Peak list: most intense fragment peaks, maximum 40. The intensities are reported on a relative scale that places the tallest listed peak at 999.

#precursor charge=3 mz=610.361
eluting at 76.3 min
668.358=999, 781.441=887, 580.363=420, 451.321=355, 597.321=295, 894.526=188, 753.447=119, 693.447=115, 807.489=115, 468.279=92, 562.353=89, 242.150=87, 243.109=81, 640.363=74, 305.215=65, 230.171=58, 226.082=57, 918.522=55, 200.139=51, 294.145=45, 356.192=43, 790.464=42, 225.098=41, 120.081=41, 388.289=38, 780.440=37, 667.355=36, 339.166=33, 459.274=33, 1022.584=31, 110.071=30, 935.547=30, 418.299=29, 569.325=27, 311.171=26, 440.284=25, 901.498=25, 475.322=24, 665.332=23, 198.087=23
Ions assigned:
451.321  y1
580.363  y2
693.447  y3
807.489  y4
935.547  y5
468.279  b1
597.321  b2
668.358  b3
781.441  b4
894.526  b5
1022.584  b6
562.353  y2-18
790.464  y4-17
918.522  y5-17
459.274  y5-18^2+
440.284  a1
569.325  a2
640.363  a3
753.447  a4
242.150  internal IQ
243.109  internal QN
356.192  internal IQN
305.215  cleaved tag
Sequence: (+304.21)-YEAIIQNLEK(+304.21)
ID confidence: high
Mods: a TMTpro tag on the N-terminus and a TMTpro tag on K10
Matched intensity: 87%
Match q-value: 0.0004
Protein: RB1-inducible coiled-coil protein 1 (RB1CC1, Q8TDY2)
Taxon: Homo sapiens
Residues the ladder does not order: none

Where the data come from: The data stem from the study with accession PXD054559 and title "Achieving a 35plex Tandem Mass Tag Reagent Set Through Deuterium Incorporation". Sample source (organism): Homo sapiens. Recorded for this sample: material: cells. Digestion protease: trypsin. Frag. method: HCD.